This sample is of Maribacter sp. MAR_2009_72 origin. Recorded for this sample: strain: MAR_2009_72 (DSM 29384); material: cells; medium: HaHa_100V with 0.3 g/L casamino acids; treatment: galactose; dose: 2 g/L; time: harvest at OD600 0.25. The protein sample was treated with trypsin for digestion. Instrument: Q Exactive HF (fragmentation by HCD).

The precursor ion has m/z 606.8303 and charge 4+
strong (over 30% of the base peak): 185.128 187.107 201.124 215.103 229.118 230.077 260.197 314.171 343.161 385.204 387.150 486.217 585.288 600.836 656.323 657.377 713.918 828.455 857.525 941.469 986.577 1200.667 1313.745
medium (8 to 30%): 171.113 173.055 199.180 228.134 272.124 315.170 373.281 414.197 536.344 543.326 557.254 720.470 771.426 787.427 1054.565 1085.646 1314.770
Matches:
1. GDVDVVAINDLLDVEHLAYLLK (prob. 99%)
Formula: C110H178N26O35; Calculated mass: 2423.2948 Da; Precursor mass error: -1.1 ppm; Bonds covered: 18 of 21; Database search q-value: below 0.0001; Stretches of unproven order: G1-D2, L17-A18, L21-K22
What each peak is:
171.113  int VA
173.055  b2
185.128  int AI
187.107  int DV-CO
201.124  int DL-CO
215.103  int DV
228.134  int IN
229.118  int DL
230.077  int ND
260.197  y2
272.124  b3
314.171  int VDV
343.161  int IND
373.281  y3
387.150  b4
414.197  int AIND
486.217  b5
536.344  y4
543.326  y9²⁺
585.288  b6
600.836  y10²⁺
656.323  b7
657.377  y11²⁺
713.918  y12²⁺
720.470  y6
771.426  y13²⁺
828.455  y14²⁺
857.525  y7
986.577  y8
1085.646  y9
1200.667  y10
1313.745  y11